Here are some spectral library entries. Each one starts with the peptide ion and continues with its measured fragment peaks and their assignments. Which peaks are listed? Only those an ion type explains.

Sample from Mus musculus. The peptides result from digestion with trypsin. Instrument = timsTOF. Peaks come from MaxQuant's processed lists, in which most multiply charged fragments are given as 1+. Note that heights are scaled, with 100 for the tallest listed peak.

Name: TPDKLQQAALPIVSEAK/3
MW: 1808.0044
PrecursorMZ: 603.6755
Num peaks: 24
129.102 18 y1-H2O
130.086 9 y1-NH3
147.113 12 y1
171.113 6 a2
199.107 6 b2
200.139 51 y2-H2O
201.123 6 y2-NH3
218.150 11 y2
310.211 9 int. PIV
434.224 15 y4
441.736 4 b8(2+)
442.234 4 b4
477.258 4 b9(2+)
526.287 4 int. PIVSE
533.293 19 y5
597.324 4 int. PIVSEA
646.375 6 y6
743.428 100 y7
856.513 8 y8
865.442 4 b8-NH3
927.555 7 y9
936.481 7 b9-NH3
953.502 10 b9
1066.590 4 b10
Estimated probability: 99%

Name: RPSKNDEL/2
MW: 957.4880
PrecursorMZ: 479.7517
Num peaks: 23
70.066 41 imm P
84.045 7 imm E-H2O
84.081 48 imm K-NH3
86.097 68 imm L/I
87.056 10 imm N
88.040 6 imm D
102.056 15 imm E
112.087 5 imm R-NH3
132.102 9 y1
243.133 12 y2-H2O
254.162 13 b2
340.674 4 b6-H2O(2+)
341.193 9 b3
405.199 7 b7-H2O(2+)
405.693 2 b7-NH3(2+)
469.286 8 b4
471.240 7 prec-NH3(2+)
583.330 8 b5
680.354 3 b6-H2O
698.358 40 b6
799.405 23 a7
827.400 21 b7
958.489 100 prec
Estimated probability: 99%

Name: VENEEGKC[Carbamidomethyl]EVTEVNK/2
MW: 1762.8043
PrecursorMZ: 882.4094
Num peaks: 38
129.102 83 y1-H2O
130.086 18 y1-NH3
133.043 9 imm C(cam)
147.113 28 y1
186.123 5 int. GK
201.123 31 a2
216.098 5 int. EN-CO
226.083 4 int. EN-H2O
229.118 35 b2
231.097 5 int. TE
243.146 10 y2-H2O
244.093 25 int. EN
244.130 18 y2-NH3
261.156 100 y2
343.161 13 b3
355.127 4 int. ENE-H2O
360.224 36 y3
373.134 8 int. ENE
472.204 12 b4
489.268 15 y4
590.315 34 y5
601.243 4 b5
689.388 4 y6
768.352 40 y13(2+)
786.358 9 b7
873.904 8 prec-NH3(2+)
946.395 8 b8
978.454 37 y8
1075.430 6 b9
1106.559 4 y9
1163.574 39 y10
1174.520 9 b10
1275.560 12 b11
1292.620 20 y11
1404.595 20 b12
1503.681 5 b13
1535.730 5 y13
1664.747 18 y14
Estimated probability: 99%